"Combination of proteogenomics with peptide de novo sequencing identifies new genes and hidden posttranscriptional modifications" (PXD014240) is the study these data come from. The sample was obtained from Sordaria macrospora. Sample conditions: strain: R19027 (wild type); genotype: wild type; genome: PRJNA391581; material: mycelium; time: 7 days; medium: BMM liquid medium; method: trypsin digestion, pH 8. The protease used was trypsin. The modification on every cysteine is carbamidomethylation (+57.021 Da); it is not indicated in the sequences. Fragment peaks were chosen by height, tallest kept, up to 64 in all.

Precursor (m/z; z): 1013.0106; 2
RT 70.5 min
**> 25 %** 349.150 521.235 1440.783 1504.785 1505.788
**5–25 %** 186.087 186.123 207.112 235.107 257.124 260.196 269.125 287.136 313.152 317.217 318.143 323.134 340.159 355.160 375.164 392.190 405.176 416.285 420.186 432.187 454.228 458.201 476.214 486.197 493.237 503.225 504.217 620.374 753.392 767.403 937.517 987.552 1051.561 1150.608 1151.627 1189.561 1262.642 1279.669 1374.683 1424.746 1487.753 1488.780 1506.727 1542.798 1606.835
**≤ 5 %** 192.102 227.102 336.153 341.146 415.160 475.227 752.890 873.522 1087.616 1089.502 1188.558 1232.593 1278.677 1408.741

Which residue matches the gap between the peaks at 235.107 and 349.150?
Gap 114.043: asparagine (N), residue mass 114.043.

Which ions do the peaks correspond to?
{"260.196": "y2", "317.217": "y3", "416.285": "y4", "620.374": "y6", "767.403": "y7", "937.517": "y9", "1051.561": "y10", "1150.608": "y11", "1278.677": "y12", "1504.785": "y14", "752.890": "y14^2", "235.107": "b2", "349.150": "b3", "420.186": "b4", "521.235": "b5", "1440.783": "y14-CH4SO", "1487.753": "y14-NH3", "503.225": "b5-H2O", "207.112": "a2", "392.190": "a4", "493.237": "a5", "186.087": "internal AN", "186.123": "internal GK", "227.102": "internal PE", "257.124": "internal ANA", "269.125": "internal NAT-H2O", "287.136": "internal NAT", "355.160": "internal PEQ", "432.187": "internal NGLM[+15.9949]", "454.228": "internal PEQV", "1505.788": "y14 isotope"}

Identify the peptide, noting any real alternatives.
{"YANATPEQVNGLM[+15.9949]GFVGKL": "99%"}

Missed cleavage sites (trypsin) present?
The missed-cleavage count is 1, with no cut after K18.

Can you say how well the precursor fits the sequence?
Calculated m/z 1013.0091 implies an error of +1.4 ppm.

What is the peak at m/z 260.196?
m/z 260.196 is labelled y2, which refers to the last 2 residues (KL), charge 1+.